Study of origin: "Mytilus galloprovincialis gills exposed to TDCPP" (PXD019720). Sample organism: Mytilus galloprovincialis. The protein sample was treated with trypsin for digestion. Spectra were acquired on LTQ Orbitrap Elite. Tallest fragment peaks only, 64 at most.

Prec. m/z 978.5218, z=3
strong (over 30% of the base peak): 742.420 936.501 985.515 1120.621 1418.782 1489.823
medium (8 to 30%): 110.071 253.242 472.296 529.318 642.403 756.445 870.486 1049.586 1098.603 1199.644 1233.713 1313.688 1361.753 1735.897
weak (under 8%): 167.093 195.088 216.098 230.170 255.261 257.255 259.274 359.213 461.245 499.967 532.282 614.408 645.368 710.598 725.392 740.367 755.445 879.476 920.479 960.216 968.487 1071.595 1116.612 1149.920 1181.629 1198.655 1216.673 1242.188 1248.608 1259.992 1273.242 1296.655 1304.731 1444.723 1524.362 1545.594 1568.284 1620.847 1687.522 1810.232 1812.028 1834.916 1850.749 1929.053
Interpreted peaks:
H immonium	110.07
int GH-CO	167.09
int GH	195.09
int TN	216.10
intact tag	230.17
b1+	359.21
y5+	461.25
b2+	472.30
b3+	529.32
y6+	532.28
a4+	614.41
b4+	642.40
y7+	645.37
y8-NH3+	725.39
y8+	742.42
b5+	756.45
b6+	870.49
y9+	879.48
y10+	936.50
b7-NH3+	968.49
b7+	985.52
y11+	1049.59
b8+	1098.60
y12+	1120.62
b9-H2O+	1181.63
b9+	1199.64
y13-NH3+	1216.67
y13+	1233.71
b10-NH3+	1296.66
y14+	1304.73
b10+	1313.69
y15+	1361.75
y16+	1418.78
b11+	1444.72
y17+	1489.82
y18+	1620.85
Proposed peptide: (+229.16)-ELGLNNDITNMAGGAIALGHPLAASGAR - 0.99
Monoisotopic mass: 2932.5392 Da
Backbone bonds with an ion: 23 of 27
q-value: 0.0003
Measured neutral mass: 2932.544 Da
Stretches of unproven order: A24-R28